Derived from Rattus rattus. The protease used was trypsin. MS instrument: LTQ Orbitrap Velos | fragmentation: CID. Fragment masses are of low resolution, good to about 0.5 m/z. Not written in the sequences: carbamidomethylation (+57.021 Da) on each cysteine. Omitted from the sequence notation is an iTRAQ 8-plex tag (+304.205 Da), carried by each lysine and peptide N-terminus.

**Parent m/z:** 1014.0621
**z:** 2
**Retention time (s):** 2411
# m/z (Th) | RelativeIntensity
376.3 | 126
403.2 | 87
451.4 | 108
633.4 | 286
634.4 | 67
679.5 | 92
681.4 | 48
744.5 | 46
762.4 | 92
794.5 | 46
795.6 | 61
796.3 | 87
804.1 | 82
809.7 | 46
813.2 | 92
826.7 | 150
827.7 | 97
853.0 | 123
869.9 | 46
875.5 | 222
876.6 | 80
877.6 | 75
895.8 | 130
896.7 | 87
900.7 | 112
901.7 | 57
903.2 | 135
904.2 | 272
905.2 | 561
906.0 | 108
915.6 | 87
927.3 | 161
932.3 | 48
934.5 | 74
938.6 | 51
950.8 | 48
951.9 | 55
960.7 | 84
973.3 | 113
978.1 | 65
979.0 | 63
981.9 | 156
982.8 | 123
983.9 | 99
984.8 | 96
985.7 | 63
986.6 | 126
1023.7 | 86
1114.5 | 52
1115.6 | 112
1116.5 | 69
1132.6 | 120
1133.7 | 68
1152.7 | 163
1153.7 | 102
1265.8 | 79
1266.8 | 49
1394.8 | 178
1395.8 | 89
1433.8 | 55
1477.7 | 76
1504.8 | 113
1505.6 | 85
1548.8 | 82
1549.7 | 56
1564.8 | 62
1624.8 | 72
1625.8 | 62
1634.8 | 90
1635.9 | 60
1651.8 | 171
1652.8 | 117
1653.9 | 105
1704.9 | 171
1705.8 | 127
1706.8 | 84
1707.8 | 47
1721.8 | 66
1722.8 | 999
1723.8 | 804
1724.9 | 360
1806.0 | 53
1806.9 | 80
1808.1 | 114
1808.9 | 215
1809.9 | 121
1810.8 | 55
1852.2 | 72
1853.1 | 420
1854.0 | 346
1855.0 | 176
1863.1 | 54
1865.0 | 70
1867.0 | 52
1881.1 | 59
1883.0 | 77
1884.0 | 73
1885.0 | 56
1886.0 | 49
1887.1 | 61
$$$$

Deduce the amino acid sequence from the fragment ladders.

Precursor: m/z 1014.0621; charge: 2+; neutral mass: 2026.110 Da.

y-ion ladder, read starting at the C-terminus, from H2O plus a proton (19.018):
y? 403.2: +384.2 = residues not identified by this step
y? 633.4: +230.2 = a gap that fits D + D, or E + T, or M + V (order open)
y? 762.4: +129.0 = E
y? 875.5: +113.1 = L/I
y? 1132.6: +257.1 = a gap that fits A + W, or C(+57.02) + P, or E + Q, or R + T (order open)
y? 1564.8: +432.2 = K(+304.21)
y? 1651.8: +87.0 = S
What is left from the last y ion to MH+: 375.3 = A with the terminal +304.21

b ions: N-terminus first, starting mass one proton (1.007):
b1 376.3: +375.3 = A with the terminal +304.21
b3 895.8: +519.5 = a gap that fits K(+304.21) + S (order open)
b4 1023.7: +127.9 = Q
b5 1152.7: +129.0 = E
b6 1265.8: +113.1 = L/I
b7 1394.8: +129.0 = E
b9 1624.8: +230.0 = a gap that fits D + D, or E + T, or M + V (order open)
b11 1853.1: +228.3 = a gap that fits D + L/I, or E + V, or M + P, or N + N (order open)
(MH+ - H2O) less the final b ion: 156.0 = R

The steps fix ASKQELE(230.0 Da)(228.3 Da)R, where a mass stands for residues that they leave open. Mass does not tell L from I, so L stands for either.

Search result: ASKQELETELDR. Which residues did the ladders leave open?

Gap 230.0 -> TE (230.090)
Gap 228.3 -> LD (228.111)
Whole peptide: calculated 2026.116 Da, measured 2026.110.

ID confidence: very high, 99%
Fragment annotation: 376.3 -> b1, 403.2 -> y3, 633.4 -> y5, 634.4 -> y5 isotope, 744.5 -> y6-H2O, 762.4 -> y6, 813.2 -> b9^2+, 826.7 -> y11^2+, 875.5 -> y7, 876.6 -> y7 isotope, 895.8 -> b3, 896.7 -> b3 isotope, 927.3 -> b11^2+, 986.6 -> y8-H2O, 1023.7 -> b4, 1114.5 -> y9-H2O, 1115.6 -> y9-NH3, 1116.5 -> y9-NH3 isotope, 1132.6 -> y9, 1133.7 -> y9 isotope, 1152.7 -> b5, 1153.7 -> b5 isotope, 1265.8 -> b6, 1266.8 -> b6 isotope, 1394.8 -> b7, 1395.8 -> b7 isotope, 1564.8 -> y10, 1624.8 -> b9, 1625.8 -> b9 isotope, 1651.8 -> y11, 1652.8 -> y11 isotope, 1853.1 -> b11, 1854.0 -> b11 isotope